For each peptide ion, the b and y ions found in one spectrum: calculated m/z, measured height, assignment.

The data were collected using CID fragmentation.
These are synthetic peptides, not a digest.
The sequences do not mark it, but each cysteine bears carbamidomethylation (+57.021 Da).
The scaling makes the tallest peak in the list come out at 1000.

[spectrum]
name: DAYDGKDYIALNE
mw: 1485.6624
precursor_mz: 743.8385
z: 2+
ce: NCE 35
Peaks
> 262.10   352 (y2)
> 350.13   56 (b3)
> 375.19   130 (y3)
> 383.16   19 (b7 2+)
> 446.22   389 (y4)
> 464.69   19 (b8 2+)
> 465.16   74 (b4)
> 521.23   56 (b9 2+)
> 522.18   37 (b5)
> 556.75   333 (b10 2+)
> 559.31   93 (y5)
> 569.27   19 (y10 2+)
> 613.29   556 (b11 2+)
> 650.28   204 (b6)
> 670.31   556 (b12 2+)
> 686.33   56 (y12 2+)
> 722.37   111 (y6)
> 765.30   56 (b7)
> 837.40   130 (y7)
> 928.37   167 (b8)
> 965.49   56 (y8)
> 1022.52   111 (y9)
> 1041.45   1000 (b9)
> 1112.49   593 (b10)
> 1137.54   93 (y10)
> 1225.57   926 (b11)
> 1339.62   37 (b12)

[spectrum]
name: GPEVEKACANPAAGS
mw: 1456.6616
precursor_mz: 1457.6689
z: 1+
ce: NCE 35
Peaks
> 512.24   30 (b5)
> 640.33   50 (b6)
> 711.37   210 (b7)
> 747.31   10 (y8)
> 818.35   30 (y9)
> 871.40   100 (b8)
> 942.43   270 (b9)
> 946.44   180 (y10)
> 1056.48   840 (b10)
> 1075.48   70 (y11)
> 1153.53   80 (b11)
> 1174.55   130 (y12)
> 1224.57   340 (b12)
> 1295.60   1000 (b13)
> 1303.59   90 (y13)
> 1352.63   490 (b14)

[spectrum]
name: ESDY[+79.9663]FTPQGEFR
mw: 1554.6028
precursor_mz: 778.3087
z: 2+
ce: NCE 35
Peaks
> 322.19   70 (y2)
> 451.23   10 (y3)
> 508.25   100 (y4)
> 575.14   30 (b4)
> 636.31   20 (y5)
> 670.27   40 (y10 2+)
> 722.21   70 (b5)
> 733.36   1000 (y6)
> 823.25   130 (b6)
> 834.41   290 (y7)
> 981.48   110 (y8)
> 1048.37   20 (b8)
> 1224.51   10 (y9)
> 1234.43   30 (b10)
> 1381.50   20 (b11)

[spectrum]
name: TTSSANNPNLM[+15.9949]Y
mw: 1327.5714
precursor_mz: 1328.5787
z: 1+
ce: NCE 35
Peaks
> 442.20   40 (y3)
> 556.24   20 (y4)
> 653.30   1000 (y5)
> 676.29   40 (b7)
> 767.34   170 (y6)
> 773.34   20 (b8)
> 881.38   80 (y7)
> 887.39   50 (b9)
> 952.42   60 (y8)
> 1000.47   260 (b10)
> 1039.45   110 (y9)
> 1126.48   150 (y10)
> 1147.50   310 (b11)

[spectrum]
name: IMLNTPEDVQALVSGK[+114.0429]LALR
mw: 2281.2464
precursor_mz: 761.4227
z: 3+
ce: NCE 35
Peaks
> 245.13   110 (b2)
> 288.20   70 (y2)
> 358.22   60 (b3)
> 359.24   90 (y3)
> 429.76   30 (y7 2+)
> 472.26   120 (b4)
> 479.30   40 (y8 2+)
> 535.84   20 (y9 2+)
> 571.36   60 (y10 2+)
> 573.31   110 (b5)
> 635.39   10 (y11 2+)
> 670.36   30 (b6)
> 684.92   30 (y12 2+)
> 714.46   40 (y5)
> 742.43   60 (y13 2+)
> 771.48   150 (y6)
> 799.40   10 (b7)
> 806.95   10 (y14 2+)
> 855.48   1000 (y15 2+)
> 858.52   270 (y7)
> 905.97   370 (b16 2+)
> 914.43   50 (b8)
> 957.58   120 (y8)
> 963.03   360 (y17 2+)
> 998.03   20 (b18 2+)
> 1013.50   10 (b9)
> 1019.57   550 (y18 2+)
> 1054.57   20 (b19 2+)
> 1070.67   30 (y9)
> 1085.09   70 (y19 2+)
> 1141.71   40 (y10)
> 1212.59   30 (b11)
> 1269.76   10 (y11)
> 1325.68   10 (b12)
> 1424.75   10 (b13)

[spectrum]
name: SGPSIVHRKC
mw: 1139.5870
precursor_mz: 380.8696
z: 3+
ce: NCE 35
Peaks
> 145.06   67 (b2)
> 350.19   13 (y5 2+)
> 406.73   27 (y6 2+)
> 450.25   93 (y7 2+)
> 498.77   1000 (y8 2+)
> 527.28   107 (y9 2+)